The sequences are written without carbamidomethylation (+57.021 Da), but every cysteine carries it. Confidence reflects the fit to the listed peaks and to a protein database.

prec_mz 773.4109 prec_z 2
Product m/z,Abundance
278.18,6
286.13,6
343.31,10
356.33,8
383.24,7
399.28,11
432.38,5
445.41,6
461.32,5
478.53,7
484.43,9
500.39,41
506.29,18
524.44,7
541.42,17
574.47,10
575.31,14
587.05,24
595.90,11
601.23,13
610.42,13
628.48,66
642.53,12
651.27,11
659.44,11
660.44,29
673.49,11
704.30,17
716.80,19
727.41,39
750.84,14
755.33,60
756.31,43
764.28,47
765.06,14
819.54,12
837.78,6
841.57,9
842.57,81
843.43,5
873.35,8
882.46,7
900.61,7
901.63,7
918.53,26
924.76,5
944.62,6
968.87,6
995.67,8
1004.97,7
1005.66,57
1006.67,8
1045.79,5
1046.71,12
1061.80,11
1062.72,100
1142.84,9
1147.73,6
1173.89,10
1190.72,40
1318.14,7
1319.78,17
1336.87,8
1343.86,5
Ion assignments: 399.28 (y3 +TIR[+10.0083]); 500.39 (y4 +T); 628.48 (y5 +Q); 727.41 (y6 +V); 842.57 (y7 +D); 1005.66 (y8 +Y); 1062.72 (y9 +G); 1190.72 (y10 +Q); 595.90 (y10++); 1319.78 (y11 +E); 660.44 (y11++); 356.33 (b3 +LLE); 484.43 (b4 +Q); 541.42 (b5 +G); 819.54 (b7 +YD); 918.53 (b8 +V); 1046.71 (b9 +Q); 1147.73 (b10 +T); 610.42 (y5-H2O); 587.05 (y10-H2O++); 524.44 (b5-NH3); 900.61 (b8-H2O); 1343.86 (b12-H2O); 764.28 (parent-H2O++); 843.43 (y7 isotope); 1006.67 (y8 isotope)
Proposed sequence: LLEQGYDVQTTIR[+10.0083], confident, 99%
Chemical formula: C61[13C]6H110N14[15N]4O23 | Calculated mass: 1544.8074 Da | Precursor error: -0.1 ppm | Intensity explained: 62% | Backbone bonds with an ion: 9 of 12 | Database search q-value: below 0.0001 | Taxon: Staphylococcus aureus | Observed mass: 1544.807 Da

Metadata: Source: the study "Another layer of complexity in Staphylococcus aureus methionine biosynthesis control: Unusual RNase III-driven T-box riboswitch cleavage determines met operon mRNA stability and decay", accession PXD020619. The sample analysed here came from Staphylococcus aureus subsp. aureus str. Newman. Sample details: strain: Newman; material: cells; medium: chemically defined medium without methionine; treatment: methionine addition after methionine deprivation; dose: 10 mM methionine. Digested with trypsin. The fragment scans are low resolution (about ±0.5 m/z).